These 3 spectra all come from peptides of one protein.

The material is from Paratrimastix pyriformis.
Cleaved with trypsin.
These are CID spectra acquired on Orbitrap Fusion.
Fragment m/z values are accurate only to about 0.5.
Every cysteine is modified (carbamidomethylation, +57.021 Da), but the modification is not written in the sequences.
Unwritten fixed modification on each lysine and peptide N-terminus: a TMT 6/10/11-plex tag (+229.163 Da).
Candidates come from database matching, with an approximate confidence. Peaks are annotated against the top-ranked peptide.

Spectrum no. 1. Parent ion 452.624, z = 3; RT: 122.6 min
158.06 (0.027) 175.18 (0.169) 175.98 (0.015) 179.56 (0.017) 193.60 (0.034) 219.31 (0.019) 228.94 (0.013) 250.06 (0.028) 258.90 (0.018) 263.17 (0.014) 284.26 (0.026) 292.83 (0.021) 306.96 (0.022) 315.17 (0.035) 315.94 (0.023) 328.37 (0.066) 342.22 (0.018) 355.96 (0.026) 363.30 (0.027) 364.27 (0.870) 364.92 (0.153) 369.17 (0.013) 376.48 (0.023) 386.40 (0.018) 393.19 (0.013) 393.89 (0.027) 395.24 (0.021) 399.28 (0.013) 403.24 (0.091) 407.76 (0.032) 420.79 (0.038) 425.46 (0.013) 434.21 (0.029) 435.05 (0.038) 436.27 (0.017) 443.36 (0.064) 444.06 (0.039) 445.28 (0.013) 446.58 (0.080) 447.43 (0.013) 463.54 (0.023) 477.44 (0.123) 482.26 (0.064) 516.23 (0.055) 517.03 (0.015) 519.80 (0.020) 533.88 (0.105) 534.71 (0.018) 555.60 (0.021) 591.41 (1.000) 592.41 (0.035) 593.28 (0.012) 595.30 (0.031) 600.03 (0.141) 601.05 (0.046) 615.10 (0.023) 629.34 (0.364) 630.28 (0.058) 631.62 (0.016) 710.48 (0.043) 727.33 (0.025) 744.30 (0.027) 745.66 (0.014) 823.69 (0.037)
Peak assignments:
mz,ion
158.06,y1-NH3
175.18,y1
315.17,y5^2+
364.27,b4^2+
403.24,y3
477.44,b6^2+
482.26,b2-NH3
516.23,y4
533.88,b7^2+
591.41,b8^2+
629.34,y5
630.28,y5 iso1
744.30,y6
First choice: RLIDLLLDR
Match confidence: high

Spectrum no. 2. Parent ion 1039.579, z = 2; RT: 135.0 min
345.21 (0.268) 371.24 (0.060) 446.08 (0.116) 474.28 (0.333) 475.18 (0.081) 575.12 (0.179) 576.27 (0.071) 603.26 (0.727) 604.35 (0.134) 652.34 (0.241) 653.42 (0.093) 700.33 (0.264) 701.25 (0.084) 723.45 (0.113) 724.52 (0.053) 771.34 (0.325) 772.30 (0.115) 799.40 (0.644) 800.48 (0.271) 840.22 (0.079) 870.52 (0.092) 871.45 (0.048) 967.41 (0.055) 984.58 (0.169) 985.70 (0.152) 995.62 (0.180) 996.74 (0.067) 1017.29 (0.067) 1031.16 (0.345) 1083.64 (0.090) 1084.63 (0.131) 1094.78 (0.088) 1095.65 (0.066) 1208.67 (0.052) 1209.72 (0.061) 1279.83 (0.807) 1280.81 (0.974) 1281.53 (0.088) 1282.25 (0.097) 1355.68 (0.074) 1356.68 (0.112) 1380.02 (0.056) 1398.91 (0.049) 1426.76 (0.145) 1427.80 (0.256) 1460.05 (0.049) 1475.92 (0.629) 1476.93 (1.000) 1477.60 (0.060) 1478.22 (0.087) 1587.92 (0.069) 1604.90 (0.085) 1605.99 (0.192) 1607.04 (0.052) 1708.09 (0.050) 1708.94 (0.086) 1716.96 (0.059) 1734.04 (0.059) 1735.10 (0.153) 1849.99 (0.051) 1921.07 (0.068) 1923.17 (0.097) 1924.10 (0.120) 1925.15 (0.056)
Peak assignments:
mz,ion
345.21,b1
371.24,y3
474.28,b2
475.18,b2 iso1
603.26,b3
604.35,b3 iso1
652.34,y6
653.42,y6 iso1
700.33,b4
701.25,b4 iso1
723.45,y7
724.52,y7 iso1
771.34,a5
799.40,b5
800.48,b5 iso1
870.52,y8
871.45,y8 iso1
984.58,y9
995.62,b7
996.74,b7 iso1
1083.64,y10
1208.67,b9
1279.83,y12
1355.68,b10
1426.76,b11
1475.92,y14
1587.92,y15-NH3
1604.90,y15
1708.09,b14
1716.96,y16-NH3
1734.04,y16
First choice: DEEPVPVVNFAPLAPVR
Match confidence: high

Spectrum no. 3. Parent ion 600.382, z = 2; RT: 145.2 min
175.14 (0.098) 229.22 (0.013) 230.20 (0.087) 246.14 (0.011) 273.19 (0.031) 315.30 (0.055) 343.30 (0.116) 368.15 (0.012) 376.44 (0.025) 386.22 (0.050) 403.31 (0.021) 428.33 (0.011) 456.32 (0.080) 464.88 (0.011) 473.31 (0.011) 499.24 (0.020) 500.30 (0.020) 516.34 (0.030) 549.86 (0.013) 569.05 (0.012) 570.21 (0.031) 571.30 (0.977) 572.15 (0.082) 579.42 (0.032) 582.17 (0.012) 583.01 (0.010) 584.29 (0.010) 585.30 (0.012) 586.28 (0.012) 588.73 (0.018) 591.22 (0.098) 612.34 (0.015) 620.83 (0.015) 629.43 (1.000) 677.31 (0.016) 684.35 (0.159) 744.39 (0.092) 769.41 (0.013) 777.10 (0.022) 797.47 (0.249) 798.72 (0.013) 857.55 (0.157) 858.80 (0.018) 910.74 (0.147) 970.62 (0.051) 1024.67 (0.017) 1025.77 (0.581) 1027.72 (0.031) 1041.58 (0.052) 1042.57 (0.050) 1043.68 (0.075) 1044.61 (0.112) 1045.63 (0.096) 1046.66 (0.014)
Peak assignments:
mz,ion
175.14,y1
273.19,y2-NH3
343.30,b1
386.22,y3-NH3
403.31,y3
456.32,b2
516.34,y4
571.30,b3
572.15,b3 iso1
591.22,prec-H2O^2+
629.43,y5
684.35,b4
744.39,y6
797.47,b5
857.55,y7
910.74,b6
1025.77,b7
First choice: LIDLLLDR
Match confidence: high

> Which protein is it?
Uncharacterized protein (PAPYR_8662, A0ABQ8UA87).

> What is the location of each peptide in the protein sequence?
DEEPVPVVNFAPLAPVR (1007-1023), RLIDLLLDR (1188-1196), LIDLLLDR (1189-1196).

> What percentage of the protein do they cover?
The peptides cover 26 of the 1223 residues, i.e. 2%.